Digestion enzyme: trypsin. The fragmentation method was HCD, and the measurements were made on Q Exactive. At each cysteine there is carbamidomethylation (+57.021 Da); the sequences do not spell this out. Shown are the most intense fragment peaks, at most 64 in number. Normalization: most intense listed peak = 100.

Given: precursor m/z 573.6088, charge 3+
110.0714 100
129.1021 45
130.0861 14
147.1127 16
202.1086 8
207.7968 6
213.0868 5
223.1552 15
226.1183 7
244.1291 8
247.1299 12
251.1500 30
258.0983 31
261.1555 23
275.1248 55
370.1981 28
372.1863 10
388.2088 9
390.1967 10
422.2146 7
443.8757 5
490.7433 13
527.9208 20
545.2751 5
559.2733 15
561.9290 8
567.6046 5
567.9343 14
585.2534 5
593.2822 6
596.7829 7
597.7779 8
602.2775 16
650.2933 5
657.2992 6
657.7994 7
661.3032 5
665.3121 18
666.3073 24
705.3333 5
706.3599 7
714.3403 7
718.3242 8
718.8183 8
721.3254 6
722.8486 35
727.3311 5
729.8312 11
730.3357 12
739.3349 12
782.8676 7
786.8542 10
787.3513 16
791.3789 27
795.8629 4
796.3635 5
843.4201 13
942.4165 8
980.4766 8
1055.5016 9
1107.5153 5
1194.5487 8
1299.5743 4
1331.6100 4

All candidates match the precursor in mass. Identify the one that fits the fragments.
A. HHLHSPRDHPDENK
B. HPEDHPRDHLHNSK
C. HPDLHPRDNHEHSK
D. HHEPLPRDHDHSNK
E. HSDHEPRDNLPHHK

Candidate A: HHLHSPRDHPDENK. How many b and y ions match? 20 for A, 3 for B, 3 for C, 7 for D and 4 for E.

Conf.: very high
Annotation:
- y(1), 147.1127
- y(2), 261.1555
- y(3), 390.1967
- y(5), 602.2775
- y(6), 739.3349
- y(9), 1107.5153
- y(10), 1194.5487
- y(10)^2+, 597.7779
- y(11), 1331.6100
- y(11)^2+, 666.3073
- y(12)^2+, 722.8486
- y(13)^2+, 791.3789
- y(13)^3+, 527.9208
- b(2), 275.1248
- b(3), 388.2088
- b(8), 980.4766
- b(8)^2+, 490.7433
- b(9)^2+, 559.2733
- b(11)^2+, 665.3121
- b(12)^2+, 729.8312
- b(13)^2+, 786.8542
- y(1)-18, 129.1021
- y(1)-17, 130.0861
- y(2)-17, 244.1291
- y(3)-18, 372.1863
- y(5)-17, 585.2534
- y(6)-18, 721.3254
- y(11)-18^2+, 657.2992
- y(11)-17^2+, 657.7994
- y(12)-17^2+, 714.3403
- y(13)-17^2+, 782.8676
- b(3)-18, 370.1981
- a(2), 247.1299
- prec-18^3+, 567.6046
- prec-17^3+, 567.9343
- int. PD, 213.0868
- int. HL-28, 223.1552
- int. HL, 251.1500
- int. PRDHPD, 718.3242
- Imm-H, 110.0714
- b(12)^2+ isotope, 730.3357
- b(13)^2+ isotope, 787.3513